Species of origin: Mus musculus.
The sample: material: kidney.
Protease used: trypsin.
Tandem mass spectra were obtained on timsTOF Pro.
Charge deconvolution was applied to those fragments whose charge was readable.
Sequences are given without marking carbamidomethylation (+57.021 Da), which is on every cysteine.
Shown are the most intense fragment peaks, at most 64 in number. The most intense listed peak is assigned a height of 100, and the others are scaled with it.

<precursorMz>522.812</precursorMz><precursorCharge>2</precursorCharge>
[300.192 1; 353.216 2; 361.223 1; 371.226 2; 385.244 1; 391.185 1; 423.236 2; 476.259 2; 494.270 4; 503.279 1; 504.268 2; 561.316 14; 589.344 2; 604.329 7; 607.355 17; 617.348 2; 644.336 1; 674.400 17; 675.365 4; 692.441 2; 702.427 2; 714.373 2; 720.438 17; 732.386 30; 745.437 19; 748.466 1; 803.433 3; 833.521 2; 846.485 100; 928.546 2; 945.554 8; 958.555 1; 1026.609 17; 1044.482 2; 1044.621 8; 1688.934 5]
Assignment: VVTALCLLR
Probability correct: 99%
Modified residues: only the fixed ones | Molecular formula: C46H85N13O12S | Theoretical neutral mass: 1043.6161 Da | Cleavages seen: 6 of 8 | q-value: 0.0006 | Species: Mus musculus
Matched peaks:
y7	846.49
y6	745.44
y5	674.40
y4	561.32
y8	945.55
prec	1044.62
b4-H2O	353.22
b4	371.23
b3	300.19
int(VTAL)	385.24
b6	644.34